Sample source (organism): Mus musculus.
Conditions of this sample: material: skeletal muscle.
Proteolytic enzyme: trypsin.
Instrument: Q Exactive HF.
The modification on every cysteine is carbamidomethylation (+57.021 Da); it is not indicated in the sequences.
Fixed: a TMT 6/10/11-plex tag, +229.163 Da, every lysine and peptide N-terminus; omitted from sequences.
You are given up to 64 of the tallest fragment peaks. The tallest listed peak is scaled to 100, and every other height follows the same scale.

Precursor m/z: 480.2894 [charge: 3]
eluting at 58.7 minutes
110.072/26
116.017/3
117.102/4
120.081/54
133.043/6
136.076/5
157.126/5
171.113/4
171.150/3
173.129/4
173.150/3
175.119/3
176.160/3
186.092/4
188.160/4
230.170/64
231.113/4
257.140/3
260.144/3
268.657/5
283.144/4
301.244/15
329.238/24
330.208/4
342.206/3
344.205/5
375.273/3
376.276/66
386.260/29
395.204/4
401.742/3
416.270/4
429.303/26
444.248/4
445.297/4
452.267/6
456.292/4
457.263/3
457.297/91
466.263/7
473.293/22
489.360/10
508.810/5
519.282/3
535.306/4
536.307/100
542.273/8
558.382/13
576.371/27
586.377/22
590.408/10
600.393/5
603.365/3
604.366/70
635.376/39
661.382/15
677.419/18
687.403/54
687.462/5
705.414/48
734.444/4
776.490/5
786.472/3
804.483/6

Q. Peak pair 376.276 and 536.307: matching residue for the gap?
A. The spacing of 160.031 matches cysteine (C) with carbamidomethylation, whose residue mass is 160.031.

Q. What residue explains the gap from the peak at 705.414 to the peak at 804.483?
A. Between the peaks lies a gap of 99.069, matching valine (V), for which the residue mass is 99.068.

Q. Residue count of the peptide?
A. The peptide is 9 residues long.

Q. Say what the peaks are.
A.
m/z 120.081: immonium F
m/z 133.043: immonium C(cam)
m/z 230.170: whole tag
m/z 260.144: y2-NH3²⁺
m/z 268.657: y2²⁺
m/z 301.244: a1
m/z 329.238: b1
m/z 376.276: y1
m/z 386.260: b2
m/z 429.303: a3
m/z 457.297: b3
m/z 519.282: y2-NH3
m/z 536.307: y2
m/z 576.371: a4
m/z 604.366: b4
m/z 635.376: y3
m/z 677.419: a5
m/z 687.403: b5-H2O
m/z 705.414: b5
m/z 734.444: y4
m/z 776.490: a6
m/z 786.472: b6-H2O
m/z 804.483: b6

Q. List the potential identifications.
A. VGAFTVVCK
Conf.: 0.99
Lower-ranked matches: none
Likely also present: VSGIPAPTLK, charge 3, m/z 480.98; its peaks: b2 416.270, b3 473.293, y2 489.360, b4 586.377, y3 590.408, y4 687.462